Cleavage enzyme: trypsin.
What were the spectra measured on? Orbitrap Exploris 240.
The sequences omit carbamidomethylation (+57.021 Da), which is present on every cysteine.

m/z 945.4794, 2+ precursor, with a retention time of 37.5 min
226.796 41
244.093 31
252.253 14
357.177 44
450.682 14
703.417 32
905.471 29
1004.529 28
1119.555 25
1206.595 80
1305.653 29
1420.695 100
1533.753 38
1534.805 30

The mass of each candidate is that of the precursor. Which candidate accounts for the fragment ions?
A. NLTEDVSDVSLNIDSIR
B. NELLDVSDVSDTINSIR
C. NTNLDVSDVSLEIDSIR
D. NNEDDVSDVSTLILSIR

B, namely NELLDVSDVSDTINSIR. How many b and y ions does each candidate match? 0 for A, 10 for B, 0 for C and 0 for D.

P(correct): 99%
Labelled peaks:
703.417  y6
905.471  y8
1004.529  y9
1119.555  y10
1206.595  y11
1305.653  y12
1420.695  y13
1533.753  y14
244.093  b2
357.177  b3